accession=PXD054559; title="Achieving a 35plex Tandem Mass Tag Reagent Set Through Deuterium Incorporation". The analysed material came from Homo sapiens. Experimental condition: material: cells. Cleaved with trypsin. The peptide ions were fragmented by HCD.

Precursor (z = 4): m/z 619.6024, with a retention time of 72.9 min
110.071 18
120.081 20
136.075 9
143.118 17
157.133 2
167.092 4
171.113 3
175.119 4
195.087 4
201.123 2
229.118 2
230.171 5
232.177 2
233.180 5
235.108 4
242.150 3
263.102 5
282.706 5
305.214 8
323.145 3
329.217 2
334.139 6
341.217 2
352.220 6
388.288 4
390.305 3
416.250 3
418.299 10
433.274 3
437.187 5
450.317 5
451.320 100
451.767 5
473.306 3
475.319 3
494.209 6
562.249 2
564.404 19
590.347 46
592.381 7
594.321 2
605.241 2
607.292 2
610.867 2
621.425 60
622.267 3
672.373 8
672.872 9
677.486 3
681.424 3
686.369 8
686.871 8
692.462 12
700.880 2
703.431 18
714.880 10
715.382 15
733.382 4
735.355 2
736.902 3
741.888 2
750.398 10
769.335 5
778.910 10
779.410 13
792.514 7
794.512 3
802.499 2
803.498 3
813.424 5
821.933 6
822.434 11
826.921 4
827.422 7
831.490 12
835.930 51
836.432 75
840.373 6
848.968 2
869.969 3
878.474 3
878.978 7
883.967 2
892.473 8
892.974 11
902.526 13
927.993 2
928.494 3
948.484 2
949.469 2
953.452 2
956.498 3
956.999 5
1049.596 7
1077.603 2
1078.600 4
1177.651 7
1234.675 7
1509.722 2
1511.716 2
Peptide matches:
- (tmtpro)-IGDLQAFQGHGAGNLAGLK(tmtpro), 99%
Calculated monoisotopic mass: 2474.3891 Da | Intensity explained: 76% | Cleavages seen: 18 of 18 | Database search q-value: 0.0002 | Organism: Homo sapiens
Fragment assignments:
- y1, 451.320
- b14++ iso1, 836.432
- y3, 621.425
- b14++, 835.930
- b3, 590.347
- Imm-F, 120.081
- y2, 564.404
- b4, 703.431
- Imm-H, 110.071
- int(GL-CO), 143.118
- b11++ iso1, 715.382
- b6, 902.526
- b13++ iso1, 779.410
- b5, 831.490
- y4, 692.462
- b15++ iso1, 892.974
- b13++, 778.910
- b12++, 750.398
- b1, 418.299
- b11++, 714.880
- cleaved tag, 305.214
- b10++ iso1, 686.871
- b15++, 892.473
- b10++, 686.369
- b7, 1049.596
- b14-NH3++, 827.422
- b9, 1234.675
- b8, 1177.651
- b17++ iso1, 956.999
- y2++, 282.706
- int(GH), 195.087
- int(GH-CO), 167.092
- b14-H2O++, 826.921
- a1, 390.305
- b2, 475.319
- int(LQ), 242.150
- b16++ iso1, 928.494
- int(QGH), 323.145
- b17++, 956.498
- y15-NH3++, 878.474
- int(GL), 171.113
- a5, 803.498
- b15-NH3++, 883.967
- b12-NH3++, 741.888
- b16++, 927.993
- int(DL-CO), 201.123
- int(DL), 229.118